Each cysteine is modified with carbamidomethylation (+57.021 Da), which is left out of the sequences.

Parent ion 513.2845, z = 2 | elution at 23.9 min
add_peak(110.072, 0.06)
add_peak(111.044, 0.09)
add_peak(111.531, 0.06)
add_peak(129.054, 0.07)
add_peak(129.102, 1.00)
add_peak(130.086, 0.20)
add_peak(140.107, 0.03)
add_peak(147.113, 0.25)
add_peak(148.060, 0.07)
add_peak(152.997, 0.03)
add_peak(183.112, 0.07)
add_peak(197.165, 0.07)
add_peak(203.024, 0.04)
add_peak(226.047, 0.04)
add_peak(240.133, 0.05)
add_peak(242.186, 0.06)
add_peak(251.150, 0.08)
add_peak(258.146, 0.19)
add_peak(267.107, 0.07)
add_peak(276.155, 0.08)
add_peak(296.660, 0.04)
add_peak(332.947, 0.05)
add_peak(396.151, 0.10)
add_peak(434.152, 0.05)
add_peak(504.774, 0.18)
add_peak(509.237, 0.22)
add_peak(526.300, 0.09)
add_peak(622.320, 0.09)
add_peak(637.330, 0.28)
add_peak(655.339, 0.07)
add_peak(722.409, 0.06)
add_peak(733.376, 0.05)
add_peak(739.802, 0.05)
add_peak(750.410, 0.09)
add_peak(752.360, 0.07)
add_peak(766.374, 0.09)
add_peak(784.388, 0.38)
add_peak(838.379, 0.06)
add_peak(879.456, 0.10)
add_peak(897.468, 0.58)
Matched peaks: y1 +K = 147.113, y2 +E = 276.155, y4 +HL = 526.300, y5 +E = 655.339, y6 +E = 784.388, y7 +L = 897.468, b2 +KL = 242.186, b5 +EEH = 637.330, b6 +L = 750.410, b7 +E = 879.456, y1-H2O = 129.102, y1-NH3 = 130.086, y2-H2O = 258.146, y6-H2O = 766.374, precursor-NH3++ = 504.774, internal HL = 251.150, internal EH = 267.107, internal EEH = 396.151, internal LEEH = 509.237, H immonium = 110.072
Candidate: KLEEHLEK (confidence 70%) / KLEEHLQ[Deamidated]K (confidence 20%)
The evidence is split between these peptides.
Observed mass: 1024.554 Da

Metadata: This sample is of Homo sapiens origin. enzyme=trypsin. The peptide ions were fragmented by HCD.